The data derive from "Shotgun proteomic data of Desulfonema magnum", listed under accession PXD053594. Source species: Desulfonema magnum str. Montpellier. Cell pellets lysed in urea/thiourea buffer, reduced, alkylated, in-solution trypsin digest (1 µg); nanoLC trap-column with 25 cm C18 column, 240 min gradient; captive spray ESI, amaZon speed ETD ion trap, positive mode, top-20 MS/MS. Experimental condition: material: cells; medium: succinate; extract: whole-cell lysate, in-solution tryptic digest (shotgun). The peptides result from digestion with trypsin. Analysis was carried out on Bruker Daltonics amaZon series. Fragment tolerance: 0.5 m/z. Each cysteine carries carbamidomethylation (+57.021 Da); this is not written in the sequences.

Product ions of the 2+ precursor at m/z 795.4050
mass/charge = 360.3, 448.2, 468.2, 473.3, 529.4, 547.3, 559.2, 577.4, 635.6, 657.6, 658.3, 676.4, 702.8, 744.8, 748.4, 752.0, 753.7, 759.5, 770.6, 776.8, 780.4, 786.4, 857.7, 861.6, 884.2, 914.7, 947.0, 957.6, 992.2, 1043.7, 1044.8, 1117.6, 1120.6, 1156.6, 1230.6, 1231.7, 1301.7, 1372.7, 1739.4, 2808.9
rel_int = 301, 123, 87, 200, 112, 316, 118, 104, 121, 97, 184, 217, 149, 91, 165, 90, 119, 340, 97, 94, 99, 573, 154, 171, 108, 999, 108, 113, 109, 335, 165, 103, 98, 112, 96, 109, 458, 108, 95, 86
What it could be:
- GQFDVEGAEALIAAAK (prob. 0.99)
Mods: none; Formula: C70H112N18O24; Mass error: -9.0 ppm; Intensity explained: 56%; Cleavages seen: 10 of 15; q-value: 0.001; Source protein: Glutaconyl-CoA decarboxylase, subunit alpha (gcdA, A0A975BV09); Organism: Desulfonema magnum
Fragment assignments: 360.3 [y4] | 473.3 [y5] | 657.6 [y7] | 857.7 [y9] | 914.7 [y10] | 1043.7 [y11] | 702.8 [y14++] | 448.2 [b4] | 547.3 [b5] | 676.4 [b6] | 1117.6 [b11] | 1230.6 [b12] | 1301.7 [b13] | 1372.7 [b14] | 529.4 [b5-H2O] | 658.3 [b6-H2O] | 1044.8 [y11 M+1]